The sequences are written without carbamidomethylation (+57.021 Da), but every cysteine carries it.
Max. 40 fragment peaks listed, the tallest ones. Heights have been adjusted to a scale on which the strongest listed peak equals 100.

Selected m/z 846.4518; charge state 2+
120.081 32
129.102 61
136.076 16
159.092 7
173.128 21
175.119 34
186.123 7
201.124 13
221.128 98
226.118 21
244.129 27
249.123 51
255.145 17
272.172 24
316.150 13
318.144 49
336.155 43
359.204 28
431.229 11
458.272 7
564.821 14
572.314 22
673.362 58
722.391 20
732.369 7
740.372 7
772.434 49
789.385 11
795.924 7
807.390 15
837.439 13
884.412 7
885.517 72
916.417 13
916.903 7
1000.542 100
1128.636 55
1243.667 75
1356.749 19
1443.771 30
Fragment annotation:
175.119	y1 +R
272.172	y2 +P
359.204	y3 +S
458.272	y4 +V
572.314	y5 +N
673.362	y6 +T
772.434	y7 +V
885.517	y8 +L
1000.542	y9 +D
1128.636	y10 +K
564.821	y10++
1243.667	y11 +D
1356.749	y12 +L
1443.771	y13 +S
722.391	y13++
795.924	y14++ +F
249.123	b2 +TF
336.155	b3 +S
807.390	b7
255.145	y2-NH3
318.144	b3-H2O
431.229	b4-H2O
789.385	b7-H2O
221.128	a2
837.439	prec-H2O++
173.128	internal SL-CO
201.124	internal SL
244.129	internal DK
316.150	internal SLD
120.081	imm F
Rank 1: TFSLDKDLVTNVSPR, 0.99
Modifications: none
Formula: C74H122N20O25
Calculated mass: 1690.8890 Da
Mass error: +0.0 ppm
Cleavages seen: 14 of 14
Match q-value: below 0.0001
Source protein: Dihydropyrimidine dehydrogenase [NADP(+)] (DPMN_064055, A0A9D4CCY5)
Taxon: Dreissena polymorpha
Neutral mass: 1690.889 Da

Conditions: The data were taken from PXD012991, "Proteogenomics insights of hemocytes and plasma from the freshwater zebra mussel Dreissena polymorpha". Biological source: Dreissena polymorpha. Protease used: trypsin. Which instrument? Q Exactive.